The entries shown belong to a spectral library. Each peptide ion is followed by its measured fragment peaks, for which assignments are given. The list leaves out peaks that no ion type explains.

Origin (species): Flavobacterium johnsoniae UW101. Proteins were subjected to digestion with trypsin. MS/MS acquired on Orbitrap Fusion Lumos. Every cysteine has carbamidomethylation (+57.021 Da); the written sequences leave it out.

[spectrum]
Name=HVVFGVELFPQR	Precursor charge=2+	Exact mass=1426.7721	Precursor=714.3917
      Mass norm. int. assignment
--------------------------------
   175.119       0.10       y(1)
   209.139       0.80       a(2)
   226.118       0.05    int. PQ
   237.134       0.54       b(2)
   318.192       0.31    b(3)-18
   336.203       0.12       b(3)
   383.203       0.14    y(3)-17
   400.229       0.08       y(3)
   660.382       0.11       y(5)
   789.422       0.08       y(6)
   888.488       0.05       y(7)
   945.512       0.21       y(8)
  1092.580       0.48       y(9)
  1191.648       1.00      y(10)
  1290.715       0.13      y(11)
Est. probability: 99%

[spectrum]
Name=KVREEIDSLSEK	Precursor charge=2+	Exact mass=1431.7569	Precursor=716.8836
      Mass norm. int. assignment
--------------------------------
   129.102       0.60    y(1)-18
   130.086       0.25    y(1)-17
   147.112       0.65       y(1)
   258.144       0.34    y(2)-18
   276.154       0.30       y(2)
   363.186       0.73       y(3)
   535.790       0.23     b(9)^2
   563.302       0.64       y(5)
   570.307       0.12 b(10)-18^2
   579.307       0.24    b(10)^2
   707.878       0.51 precursor-18^2
   708.377       0.97 precursor-17^2
   755.438       0.22       b(6)
   870.465       1.00       b(7)
   957.497       0.30       b(8)
  1042.584       0.35       a(9)
  1070.577       0.52       b(9)
  1139.599       0.45   b(10)-18
  1157.610       0.34      b(10)
  1286.655       0.91      b(11)
  1304.661       0.17      y(11)
Est. probability: 99%